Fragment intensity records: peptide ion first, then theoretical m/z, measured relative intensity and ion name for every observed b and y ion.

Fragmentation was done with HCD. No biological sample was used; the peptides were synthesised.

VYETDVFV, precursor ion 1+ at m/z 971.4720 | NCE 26
263.139 25 b2
265.155 12 y2
364.223 3 y3
392.182 24 b3
493.229 10 b4
608.256 100 b5
707.325 59 b6
709.340 2 y6
854.393 16 b7

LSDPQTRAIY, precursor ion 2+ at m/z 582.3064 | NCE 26
182.081 35 y1
201.123 24 b2
295.165 9 y2
316.150 22 b3
366.202 1 y3
376.208 1 y6^2
399.709 3 b7^2
413.203 1 b4
424.735 100 y7^2
435.227 46 b8^2
482.248 19 y8^2
491.769 29 b9^2
522.303 5 y4
525.764 2 y9^2
541.262 1 b5
623.351 7 y5
642.309 1 b6
751.410 4 y6
798.410 2 b7
848.462 43 y7
869.448 18 b8
963.489 17 y8
982.532 12 b9
1050.521 12 y9

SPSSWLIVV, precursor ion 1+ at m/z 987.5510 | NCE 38
185.092 87 b2
217.155 10 y2
272.124 100 b3
359.156 58 b4
545.235 47 b5
658.320 28 b6

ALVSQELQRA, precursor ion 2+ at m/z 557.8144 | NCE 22
185.128 50 b2
246.156 16 y2
284.197 34 b3
371.229 12 b4
372.704 4 y6^2
374.215 14 y3
416.220 9 y7^2
465.754 49 y8^2
487.299 16 y4
499.287 8 b5
513.291 39 b9^2
522.296 5 y9^2
616.341 22 y5
628.330 9 b6
741.414 6 b7
744.400 22 y6
831.432 100 y7
869.473 9 b8
930.500 45 y8

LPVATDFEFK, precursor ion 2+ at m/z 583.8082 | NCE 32
147.113 8 y1
211.144 30 b2
294.181 30 y2
310.213 6 b3
381.250 4 b4
423.224 6 y3
478.740 1 y8^2
482.297 1 b5
527.266 66 y9^2
570.292 17 y4
597.324 3 b6
685.319 8 y5
744.393 1 b7
786.367 26 y6
857.404 100 y7
873.435 2 b8
956.472 55 y8
1020.504 1 b9
1053.525 17 y9

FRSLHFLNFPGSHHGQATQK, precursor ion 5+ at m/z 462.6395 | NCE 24
147.113 4 y1
275.171 1 y2
316.672 1 y6^2
321.180 5 b5^2
331.834 1 y9^3
339.187 1 b8^3
376.219 2 y3
383.192 33 y11^3
385.201 3 y7^2
394.714 11 b6^2
432.214 2 y12^3
447.256 3 y4
451.256 15 b7^2
453.731 6 y8^2
468.579 1 b12^3
497.247 8 y9^2
504.293 2 b4
508.277 100 b8^2
525.757 40 y10^2
574.284 63 y11^2
578.959 2 b15^3
581.811 27 b9^2
621.645 1 b16^3
632.336 5 y6
641.352 5 b5
647.818 1 y12^2
658.849 1 b11^2
769.395 4 y7
788.420 1 b6
1015.547 1 b8

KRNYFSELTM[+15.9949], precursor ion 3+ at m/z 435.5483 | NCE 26
166.053 100 y1
267.101 27 y2
281.658 1 b4^2
355.193 6 b5^2
380.185 1 y3
398.709 2 b6^2
463.230 40 b7^2
519.772 50 b8^2
562.310 9 b4
570.296 33 b9^2
709.378 6 b5
796.410 3 b6
925.453 18 b7
1038.537 6 b8

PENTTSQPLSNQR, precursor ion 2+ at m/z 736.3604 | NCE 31
175.119 4 y1
227.103 25 b2
303.178 3 y2
341.146 23 b3
357.698 1 y6^2
417.220 5 y3
442.193 10 b4
504.252 14 y4
543.241 4 b5
566.291 1 y10^2
617.337 4 y5
630.273 3 b6
714.389 100 y6
758.332 6 b7
842.448 20 y7
855.384 1 b8
929.480 46 y8
968.468 1 b9
1030.528 32 y9
1131.575 15 y10
1245.618 25 y11
1297.602 1 b12
1374.661 6 y12

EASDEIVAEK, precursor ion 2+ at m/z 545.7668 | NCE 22
147.113 22 y1
201.087 21 b2
276.155 26 y2
288.119 3 b3
344.697 1 y6^2
347.193 100 y3
402.211 4 y7^2
403.146 2 b4
445.727 33 y8^2
446.261 86 y4
481.245 5 y9^2
532.189 2 b5
559.345 54 y5
645.273 3 b6
688.388 31 y6
744.341 3 b7
803.415 22 y7
815.378 1 b8
890.447 51 y8
944.421 1 b9
961.484 3 y9

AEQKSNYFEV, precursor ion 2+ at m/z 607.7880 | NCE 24
118.086 21 y1
201.087 35 b2
247.129 32 y2
329.146 13 b3
394.197 15 y3
411.193 20 b7^2
457.241 4 b4
484.727 21 b8^2
507.748 6 y8^2
544.273 2 b5
549.249 52 b9^2
557.261 3 y4
658.315 12 b6
821.379 100 b7
886.430 18 y7
968.447 89 b8
1014.489 31 y8
1097.490 45 b9

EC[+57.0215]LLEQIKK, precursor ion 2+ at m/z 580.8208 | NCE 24
147.113 80 y1
275.208 15 y2
290.081 60 b2
388.292 13 y3
403.165 44 b3
436.284 13 y7^2
516.299 36 y8^2
645.393 63 y5
758.477 100 y6
871.561 78 y7
886.434 17 b7

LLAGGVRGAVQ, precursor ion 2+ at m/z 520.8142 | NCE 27
147.076 17 y1
227.175 52 b2
246.145 4 y2
298.213 8 b3
343.701 1 y7^2
355.234 1 b4
372.212 1 y8^2
374.203 1 y4
398.245 3 b9^2
407.730 4 y9^2
412.255 1 b5
447.780 2 b10^2
464.272 4 y10^2
511.324 1 b6
530.305 3 y5
629.373 2 y6
667.425 1 b7
686.394 5 y7
724.446 1 b8
743.416 28 y8
795.484 6 b9
814.453 100 y9
894.552 18 b10
927.537 6 y10

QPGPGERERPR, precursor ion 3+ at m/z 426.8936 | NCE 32
175.119 32 y1
214.640 12 y3^2
226.119 3 b2
272.172 19 y2
279.161 6 y4^2
357.212 18 y5^2
450.244 11 y7^2
498.770 21 y8^2
504.254 5 b9^2
527.281 100 y9^2
552.781 18 b10^2
557.315 3 y4
575.807 22 y10^2